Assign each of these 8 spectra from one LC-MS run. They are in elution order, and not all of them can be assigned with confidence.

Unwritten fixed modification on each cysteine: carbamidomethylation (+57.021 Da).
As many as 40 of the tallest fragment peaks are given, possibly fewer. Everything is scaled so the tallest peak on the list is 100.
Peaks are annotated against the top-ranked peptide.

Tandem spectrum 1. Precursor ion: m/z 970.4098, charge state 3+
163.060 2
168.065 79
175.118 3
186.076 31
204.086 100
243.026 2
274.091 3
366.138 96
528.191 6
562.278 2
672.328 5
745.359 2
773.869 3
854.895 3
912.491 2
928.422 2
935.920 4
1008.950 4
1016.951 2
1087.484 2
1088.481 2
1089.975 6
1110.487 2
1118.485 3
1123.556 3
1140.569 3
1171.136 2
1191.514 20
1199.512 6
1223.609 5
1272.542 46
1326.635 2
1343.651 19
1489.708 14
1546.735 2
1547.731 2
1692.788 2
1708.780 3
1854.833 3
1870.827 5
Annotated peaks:
175.118,y1 +R
912.491,y8
168.065,HexNAc-2H2O
186.076,HexNAc-H2O
204.086,HexNAc
366.138,HexHexNAc
528.191,Hex2HexNAc
672.328,Y1 2+
745.359,Y1+Fuc 2+
773.869,Y2 2+
854.895,Y3 2+
935.920,Y4 2+
1016.951,Y5 2+
1140.569,Y0
1343.651,Y1
1489.708,Y1+Fuc
1546.735,Y2
1692.788,Y2+Fuc
1708.780,Y3
1870.827,Y4
1547.731,Y2 isotope
Putative IDs:
#1 NNHTASILDR with an N-glycan of about 1769 Da, composition not settled: 0.90

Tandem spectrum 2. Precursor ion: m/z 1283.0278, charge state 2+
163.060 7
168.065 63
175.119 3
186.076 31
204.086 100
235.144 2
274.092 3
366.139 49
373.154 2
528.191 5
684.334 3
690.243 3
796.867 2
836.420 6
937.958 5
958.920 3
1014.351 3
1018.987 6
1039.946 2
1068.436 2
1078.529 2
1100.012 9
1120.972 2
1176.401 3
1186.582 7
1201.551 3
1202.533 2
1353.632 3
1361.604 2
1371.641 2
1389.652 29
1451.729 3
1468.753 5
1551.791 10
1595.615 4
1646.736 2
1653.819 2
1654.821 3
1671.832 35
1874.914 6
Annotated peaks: none
Putative IDs: not identified

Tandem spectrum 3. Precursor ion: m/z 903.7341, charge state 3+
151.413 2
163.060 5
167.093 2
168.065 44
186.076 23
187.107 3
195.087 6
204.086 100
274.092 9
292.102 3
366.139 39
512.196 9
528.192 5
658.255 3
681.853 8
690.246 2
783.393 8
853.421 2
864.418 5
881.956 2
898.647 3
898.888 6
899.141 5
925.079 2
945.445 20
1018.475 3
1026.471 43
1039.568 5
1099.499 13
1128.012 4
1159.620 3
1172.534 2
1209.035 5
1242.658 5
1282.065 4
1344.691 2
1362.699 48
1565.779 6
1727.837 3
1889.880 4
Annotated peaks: none
Putative IDs: unassigned

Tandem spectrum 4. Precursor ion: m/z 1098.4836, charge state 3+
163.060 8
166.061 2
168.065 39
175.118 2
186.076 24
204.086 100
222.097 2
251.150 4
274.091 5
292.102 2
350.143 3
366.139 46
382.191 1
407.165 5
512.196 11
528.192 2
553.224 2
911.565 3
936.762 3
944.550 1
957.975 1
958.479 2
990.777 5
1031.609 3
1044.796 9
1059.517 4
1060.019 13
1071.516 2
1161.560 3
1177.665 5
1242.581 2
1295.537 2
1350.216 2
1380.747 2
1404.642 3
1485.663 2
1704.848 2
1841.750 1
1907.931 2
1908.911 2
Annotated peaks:
175.118,y1 +R
944.550,y9
251.150,b2 +IH
382.191,b3 +M
168.065,HexNAc-2H2O
186.076,HexNAc-H2O
204.086,HexNAc
366.139,HexHexNAc
528.192,Hex2HexNAc
957.975,Y0 2+
1059.517,Y1 2+
958.479,Y0 2+ isotope
Putative IDs:
#1 IHMDCSNLTALATSKPR with an N-glycan of about 1378 Da, composition not settled: 0.90

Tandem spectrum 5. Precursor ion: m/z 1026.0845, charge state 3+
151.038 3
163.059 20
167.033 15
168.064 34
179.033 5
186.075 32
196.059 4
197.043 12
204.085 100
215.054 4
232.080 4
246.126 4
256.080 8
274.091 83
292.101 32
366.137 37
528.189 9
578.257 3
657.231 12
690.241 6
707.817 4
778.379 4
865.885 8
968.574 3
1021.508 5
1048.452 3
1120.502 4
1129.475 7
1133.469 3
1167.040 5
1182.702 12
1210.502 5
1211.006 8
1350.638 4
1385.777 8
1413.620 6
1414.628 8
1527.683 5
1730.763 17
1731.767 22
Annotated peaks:
578.257,y5
778.379,y7 +SL
1210.502,b10
1350.638,y12-NH3
246.126,a2
168.064,HexNAc-2H2O
186.075,HexNAc-H2O
204.085,HexNAc
274.091,NeuAc-H2O
292.101,NeuAc
366.137,HexHexNAc
528.189,Hex2HexNAc
657.231,HexHexNAcNeuAc
865.885,Y1 2+
1048.452,Y3 2+
1129.475,Y4 2+
1527.683,Y0
1730.763,Y1
1731.767,Y1 isotope
Putative IDs:
#1 CIQAN(+1548.54)YSLMENGK: 0.90
Modified residues: an N-glycan of composition HexNAc3Hex4NeuAc1 on N5
Theoretical neutral mass: 3075.2306 Da
Bonds covered: 3 of 12

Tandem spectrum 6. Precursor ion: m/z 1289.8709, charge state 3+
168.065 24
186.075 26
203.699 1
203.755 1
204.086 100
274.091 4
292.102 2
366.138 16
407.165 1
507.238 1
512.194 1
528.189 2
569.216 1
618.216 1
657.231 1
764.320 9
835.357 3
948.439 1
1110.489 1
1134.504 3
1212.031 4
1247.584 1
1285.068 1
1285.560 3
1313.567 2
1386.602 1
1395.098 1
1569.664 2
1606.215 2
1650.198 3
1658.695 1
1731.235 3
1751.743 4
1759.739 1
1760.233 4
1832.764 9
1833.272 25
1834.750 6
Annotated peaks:
507.238,y5
764.320,y7 +PC
835.357,y8 +A
948.439,y9 +L
1134.504,y11 +GE
1247.584,y12 +L
292.102,b3-H2O
168.065,HexNAc-2H2O
186.075,HexNAc-H2O
204.086,HexNAc
366.138,HexHexNAc
512.194,HexHexNAcFuc
528.189,Hex2HexNAc
1110.489,Y0 2+
1212.031,Y1 2+
1285.068,Y1+Fuc 2+
1313.567,Y2 2+
1386.602,Y2+Fuc 2+
618.216,PCGSTD internal
1285.560,Y1+Fuc 2+ isotope
Putative IDs:
#1 GDHNDSYALLGELAPCGSTDK carrying about 1648 Da of N-glycan of unsettled composition: 0.90

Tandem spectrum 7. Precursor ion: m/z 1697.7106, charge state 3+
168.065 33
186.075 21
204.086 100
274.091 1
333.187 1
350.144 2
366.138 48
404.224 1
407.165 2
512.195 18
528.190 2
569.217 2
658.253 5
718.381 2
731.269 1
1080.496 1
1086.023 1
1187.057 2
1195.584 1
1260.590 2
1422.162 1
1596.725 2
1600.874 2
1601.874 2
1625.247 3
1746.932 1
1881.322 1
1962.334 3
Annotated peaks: none
Putative IDs: no reliable match

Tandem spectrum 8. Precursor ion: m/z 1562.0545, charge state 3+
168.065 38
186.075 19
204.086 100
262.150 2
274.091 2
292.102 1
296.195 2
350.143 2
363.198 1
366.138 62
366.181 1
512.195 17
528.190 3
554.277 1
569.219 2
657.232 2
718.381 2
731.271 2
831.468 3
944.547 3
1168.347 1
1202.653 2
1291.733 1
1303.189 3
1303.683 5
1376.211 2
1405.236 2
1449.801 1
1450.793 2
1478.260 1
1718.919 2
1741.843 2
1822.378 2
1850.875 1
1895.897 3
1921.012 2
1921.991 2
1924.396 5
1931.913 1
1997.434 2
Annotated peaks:
262.150,y2 +SR
363.198,y3 +T
718.381,y6 +NQL
831.468,y7 +L
944.547,y8 +I
1291.733,y11 +FTV
1449.801,y13 +GT
296.195,b3-H2O
168.065,HexNAc-2H2O
186.075,HexNAc-H2O
204.086,HexNAc
366.138,HexHexNAc
512.195,HexHexNAcFuc
528.190,Hex2HexNAc
1303.189,Y1 2+
1376.211,Y1+Fuc 2+
1303.683,Y1 2+ isotope
1450.793,y13 isotope
Putative IDs:
#1 LSLLEEPGNGTFTVILNQLTSR with an N-glycan of about 2280 Da, composition not settled, taking the precursor as the M+2 isotope peak: 0.90

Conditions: The proteins had been digested by trypsin. The peptide ions were fragmented by HCD.